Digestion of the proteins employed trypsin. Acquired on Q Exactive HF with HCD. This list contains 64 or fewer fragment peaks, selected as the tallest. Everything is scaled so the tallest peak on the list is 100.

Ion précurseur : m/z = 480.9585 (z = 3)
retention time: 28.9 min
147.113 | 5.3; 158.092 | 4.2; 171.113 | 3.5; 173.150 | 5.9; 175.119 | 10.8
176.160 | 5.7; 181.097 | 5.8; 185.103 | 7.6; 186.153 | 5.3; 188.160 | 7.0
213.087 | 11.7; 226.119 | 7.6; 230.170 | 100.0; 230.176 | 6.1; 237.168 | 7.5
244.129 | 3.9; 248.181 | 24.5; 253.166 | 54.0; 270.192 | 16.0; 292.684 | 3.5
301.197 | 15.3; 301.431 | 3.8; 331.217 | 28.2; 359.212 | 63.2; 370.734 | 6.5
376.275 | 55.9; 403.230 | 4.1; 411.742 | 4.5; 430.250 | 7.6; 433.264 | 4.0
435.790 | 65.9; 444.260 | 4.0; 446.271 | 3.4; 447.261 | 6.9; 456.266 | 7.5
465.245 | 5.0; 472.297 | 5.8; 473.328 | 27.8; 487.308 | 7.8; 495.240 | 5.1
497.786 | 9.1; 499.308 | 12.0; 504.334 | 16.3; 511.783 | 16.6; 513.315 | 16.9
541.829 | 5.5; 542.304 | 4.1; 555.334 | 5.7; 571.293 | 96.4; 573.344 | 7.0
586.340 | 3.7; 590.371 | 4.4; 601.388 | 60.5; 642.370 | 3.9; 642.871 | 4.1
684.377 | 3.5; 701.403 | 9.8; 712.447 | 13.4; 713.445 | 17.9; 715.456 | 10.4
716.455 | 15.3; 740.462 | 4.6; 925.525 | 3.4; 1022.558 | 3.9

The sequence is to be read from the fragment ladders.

Neutral mass 1439.854 Da (precursor m/z 480.9585, 3+).

With water plus a proton (19.018) as the starting point, the y ladder from the C-terminus reads:
y1 376.275: +357.257 = K(+229.16)
y2 504.334: +128.059 = Q
y3 601.388: +97.054 = P
Subtract the last y ion from the whole peptide (MH+): 839.47 = a gap, not read here

b series (read from the N-terminus; start 1.007, a proton):
b1 359.212: +358.205 = E with the terminal +229.16
b2 456.266: +97.054 = P
b3 571.293: +115.027 = D
b4 684.377: +113.084 = L/I

b 684.377 plus y 601.388 differs from the neutral mass plus two protons by 156.10 = R

Peptide match (tmt)-EPDIRPQK(tmt); calc. mass 1439.850 Da. The steps do not tell L from I, so the letters chosen there are not shown by the ladders.

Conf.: 99%
Peaks accounted for:
213.087	int(PD)
226.119	int(PQ)
230.170	whole tag
270.192	int(IR)
292.684	y3-17(2+)
301.197	y3(2+)
331.217	a1
359.212	b1
370.734	y4-17(2+)
376.275	y1
435.790	y5(2+)
456.266	b2
487.308	y2-17
504.334	y2
541.829	y7(2+)
571.293	b3
601.388	y3
684.377	b4
740.462	y4-17